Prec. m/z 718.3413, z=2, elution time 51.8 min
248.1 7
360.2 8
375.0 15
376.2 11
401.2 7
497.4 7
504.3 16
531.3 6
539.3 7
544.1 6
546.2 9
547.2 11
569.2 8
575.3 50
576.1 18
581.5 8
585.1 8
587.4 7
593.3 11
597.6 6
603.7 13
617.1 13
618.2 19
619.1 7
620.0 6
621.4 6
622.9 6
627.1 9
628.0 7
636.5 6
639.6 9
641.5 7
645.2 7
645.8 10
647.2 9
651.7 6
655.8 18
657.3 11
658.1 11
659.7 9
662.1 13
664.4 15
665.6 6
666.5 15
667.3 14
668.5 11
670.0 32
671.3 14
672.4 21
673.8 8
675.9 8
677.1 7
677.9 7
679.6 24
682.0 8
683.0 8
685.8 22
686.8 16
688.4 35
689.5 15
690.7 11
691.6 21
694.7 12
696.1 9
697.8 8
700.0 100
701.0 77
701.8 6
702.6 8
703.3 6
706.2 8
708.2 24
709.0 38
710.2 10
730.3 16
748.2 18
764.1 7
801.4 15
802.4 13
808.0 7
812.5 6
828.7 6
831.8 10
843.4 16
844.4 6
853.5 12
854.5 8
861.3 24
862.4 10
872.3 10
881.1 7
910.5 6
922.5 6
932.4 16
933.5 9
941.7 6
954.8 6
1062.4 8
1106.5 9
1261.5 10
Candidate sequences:
- EAEAM[+31.9898]ALLAEAER (prob. 90%)
Mods: dioxidation on M5; Molecular formula: C58H98N16O24S; Monoisotopic mass: 1434.6661 Da; Share of listed intensity explained: 27%; Bonds covered: 8 of 12; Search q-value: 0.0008; Taxon: Homo sapiens; Precursor neutral mass: 1434.668 Da
Fragment matches:
y4+ 504.3
y5+ +A 575.3
y6+ +L 688.4
y7+ +L 801.4
y8+ +A 872.3
y10+ +AM[+31.9898] 1106.5
y11++ +E 618.2
b7+ 748.2
b8+ +L 861.3
b9+ +A 932.4
b12+ +EAE 1261.5
b5-H2O+ 546.2
b7-H2O+ 730.3
b8-H2O+ 843.4
precursor-H2O++ 709.0
y5+ isotope 576.1
y6+ isotope 689.5
b8-H2O+ isotope 844.4
b8+ isotope 862.4
b9+ isotope 933.5

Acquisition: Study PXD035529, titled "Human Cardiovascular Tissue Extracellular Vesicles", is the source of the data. enzyme=trypsin. The mass spectrometer used was Orbitrap Fusion Lumos, with CID as the fragmentation method. Expect fragment mass errors of up to 0.5 m/z.